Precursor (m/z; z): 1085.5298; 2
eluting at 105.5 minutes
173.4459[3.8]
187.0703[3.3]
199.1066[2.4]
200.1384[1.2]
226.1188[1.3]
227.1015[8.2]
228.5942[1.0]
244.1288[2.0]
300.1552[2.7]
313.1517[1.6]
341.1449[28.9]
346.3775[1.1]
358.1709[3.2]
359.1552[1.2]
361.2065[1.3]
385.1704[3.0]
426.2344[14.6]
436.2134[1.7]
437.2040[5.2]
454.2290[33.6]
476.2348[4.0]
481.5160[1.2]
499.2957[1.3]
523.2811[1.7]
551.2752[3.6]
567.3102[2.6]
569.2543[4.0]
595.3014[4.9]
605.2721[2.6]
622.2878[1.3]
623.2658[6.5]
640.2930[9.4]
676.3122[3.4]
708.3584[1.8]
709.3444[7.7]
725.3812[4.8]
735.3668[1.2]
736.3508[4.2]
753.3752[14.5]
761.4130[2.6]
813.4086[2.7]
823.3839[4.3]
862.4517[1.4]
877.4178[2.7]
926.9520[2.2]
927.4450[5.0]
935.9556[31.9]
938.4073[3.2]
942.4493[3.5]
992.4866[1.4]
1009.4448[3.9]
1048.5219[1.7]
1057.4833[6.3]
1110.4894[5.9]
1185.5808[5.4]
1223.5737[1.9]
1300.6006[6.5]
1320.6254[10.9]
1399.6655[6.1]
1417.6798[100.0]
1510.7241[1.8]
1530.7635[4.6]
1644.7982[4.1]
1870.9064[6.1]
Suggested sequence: DAIPENLPPLTADFAEDKDV
Probability: 99%
Modifications: none
Chemical formula: C96H148N22O35
Error: -1.2 ppm
Cleavages seen: 15 of 19
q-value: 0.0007
Protein: Albumin (ALB, P02769)
Precursor neutral mass: 2169.045 Da
Cleavage: one end was not made by the enzyme
Ion assignments:
173.4459[3.8] ?
187.0703[3.3] b2
199.1066[2.4] internal PE-CO
200.1384[1.2] ?
226.1188[1.3] ?
227.1015[8.2] internal PE
228.5942[1.0] ?
244.1288[2.0] internal DK
300.1552[2.7] b3
313.1517[1.6] ?
341.1449[28.9] internal PEN
346.3775[1.1] ?
358.1709[3.2] ?
359.1552[1.2] internal DKD
361.2065[1.3] y3
385.1704[3.0] ?
426.2344[14.6] ?
436.2134[1.7] ?
437.2040[5.2] ?
454.2290[33.6] internal IPEN
476.2348[4.0] y4
481.5160[1.2] ?
499.2957[1.3] ?
523.2811[1.7] ?
551.2752[3.6] ?
567.3102[2.6] ?
569.2543[4.0] ?
595.3014[4.9] ?
605.2721[2.6] y5
622.2878[1.3] b6-H2O
623.2658[6.5] b6-NH3
640.2930[9.4] b6
676.3122[3.4] y6
708.3584[1.8] ?
709.3444[7.7] y13^2
725.3812[4.8] a7
735.3668[1.2] b7-H2O
736.3508[4.2] b7-NH3
753.3752[14.5] b7
761.4130[2.6] ?
813.4086[2.7] ?
823.3839[4.3] y7
862.4517[1.4] ?
877.4178[2.7] ?
926.9520[2.2] y17-H2O^2
927.4450[5.0] y17-NH3^2
935.9556[31.9] y17^2
938.4073[3.2] y8
942.4493[3.5] ?
992.4866[1.4] y18^2
1009.4448[3.9] y9
1048.5219[1.7] ?
1057.4833[6.3] ?
1110.4894[5.9] y10
1185.5808[5.4] ?
1223.5737[1.9] y11
1300.6006[6.5] ?
1320.6254[10.9] y12
1399.6655[6.1] y13-H2O
1417.6798[100.0] y13
1510.7241[1.8] ?
1530.7635[4.6] y14
1644.7982[4.1] y15
1870.9064[6.1] y17

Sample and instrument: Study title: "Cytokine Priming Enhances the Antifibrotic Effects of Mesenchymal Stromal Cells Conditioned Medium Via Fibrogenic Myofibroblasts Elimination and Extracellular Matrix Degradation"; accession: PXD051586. Taxonomy: Homo sapiens. The sample: strain: adipose-derived mesenchymal stromal cells; material: conditioned medium; treatment: none (resting); extract: proteins retained on 3 kDa filter. Protein cleavage by trypsin. Mass spectrometer: Orbitrap Fusion.